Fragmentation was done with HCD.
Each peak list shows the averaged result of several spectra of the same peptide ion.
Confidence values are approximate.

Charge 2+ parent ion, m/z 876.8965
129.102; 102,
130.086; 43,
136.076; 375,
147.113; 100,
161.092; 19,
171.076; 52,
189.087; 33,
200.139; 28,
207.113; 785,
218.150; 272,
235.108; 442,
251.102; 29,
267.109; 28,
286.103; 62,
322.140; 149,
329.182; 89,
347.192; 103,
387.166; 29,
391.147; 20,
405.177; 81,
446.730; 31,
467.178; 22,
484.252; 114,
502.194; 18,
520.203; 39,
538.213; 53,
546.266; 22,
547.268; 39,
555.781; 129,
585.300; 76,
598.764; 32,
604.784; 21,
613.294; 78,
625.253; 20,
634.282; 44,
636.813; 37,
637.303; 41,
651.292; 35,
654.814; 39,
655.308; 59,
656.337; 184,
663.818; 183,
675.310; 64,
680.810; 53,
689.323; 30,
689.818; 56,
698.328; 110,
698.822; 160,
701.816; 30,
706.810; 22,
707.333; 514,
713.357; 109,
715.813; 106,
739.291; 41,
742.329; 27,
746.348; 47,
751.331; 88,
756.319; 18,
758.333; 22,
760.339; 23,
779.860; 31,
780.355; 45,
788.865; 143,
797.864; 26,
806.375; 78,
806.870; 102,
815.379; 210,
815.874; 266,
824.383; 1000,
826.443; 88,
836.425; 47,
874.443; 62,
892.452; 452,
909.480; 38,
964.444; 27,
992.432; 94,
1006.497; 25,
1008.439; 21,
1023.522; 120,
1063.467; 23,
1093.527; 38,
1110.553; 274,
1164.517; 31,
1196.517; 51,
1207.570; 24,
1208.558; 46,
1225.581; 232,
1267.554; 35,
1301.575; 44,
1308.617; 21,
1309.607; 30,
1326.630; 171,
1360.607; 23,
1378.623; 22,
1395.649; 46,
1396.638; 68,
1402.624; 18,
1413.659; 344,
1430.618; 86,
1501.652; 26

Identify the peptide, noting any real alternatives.
- AYSTDSNM[+57.0215]LGATHEAK (confidence 0.99)

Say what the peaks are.
y1 +K: 147.113
y2 +A: 218.150
y3 +E: 347.192
y4 +H: 484.252
y5 +T: 585.300
y6 +A: 656.337
y7 +G: 713.357
y8 +L: 826.443
b2 +AY: 235.108
b3 +S: 322.140
b5 +TD: 538.213
b6 +S: 625.253
b7 +N: 739.291
y1-18: 129.102
y1-17: 130.086
y2-18: 200.139
y3-18: 329.182
y14-17: 1501.652
y14-17^2+: 751.331
b4-18: 405.177
b5-18: 520.203
a2: 207.113
internal-ST-28: 161.092
internal-ST-18: 171.076
internal-ST: 189.087
internal-YS: 251.102
internal-HE: 267.109
internal-STDS: 391.147
internal-YSTD: 467.178
immonium Y: 136.076

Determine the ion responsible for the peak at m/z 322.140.
The signal at m/z 322.140 is annotated b3: the first 3 residues (AYS), charge 1+.